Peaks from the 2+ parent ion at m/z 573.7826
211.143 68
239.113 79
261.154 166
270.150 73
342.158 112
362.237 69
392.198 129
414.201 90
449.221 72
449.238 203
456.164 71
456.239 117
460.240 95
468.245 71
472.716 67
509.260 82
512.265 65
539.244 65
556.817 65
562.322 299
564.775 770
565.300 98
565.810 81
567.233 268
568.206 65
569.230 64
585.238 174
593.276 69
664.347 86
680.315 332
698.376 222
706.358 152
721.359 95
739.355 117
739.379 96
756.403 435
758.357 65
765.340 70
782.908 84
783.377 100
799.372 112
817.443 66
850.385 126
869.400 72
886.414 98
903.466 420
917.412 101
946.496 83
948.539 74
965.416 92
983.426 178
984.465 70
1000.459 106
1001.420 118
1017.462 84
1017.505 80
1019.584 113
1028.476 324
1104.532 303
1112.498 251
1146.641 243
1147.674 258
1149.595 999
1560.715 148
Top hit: ENFGHLTSNK
Confidence: 99%
Modified residues: none
Error: +3.6 ppm
Share of listed intensity explained: 40%
Fragment ions:
m/z 564.775: p-H2O(2+)
m/z 756.403: y7
m/z 903.466: y8
m/z 680.315: b6-H2O
m/z 562.322: y5
m/z 567.233: b5-H2O
m/z 449.238: y4
m/z 983.426: b9-NH3
m/z 585.238: b5
m/z 261.154: y2
m/z 799.372: b7
m/z 342.158: internal FGH
m/z 1000.459: b9
m/z 886.414: b8
m/z 739.379: y7-NH3
m/z 509.260: y9(2+)
m/z 1017.505: y9
m/z 568.206: b5-NH3

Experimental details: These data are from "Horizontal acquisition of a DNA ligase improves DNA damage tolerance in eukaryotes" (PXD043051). Species sampled: Adineta vaga. The sample: material: whole animal soluble protein extract. Cleaved with trypsin. The instrument used was timsTOF Pro.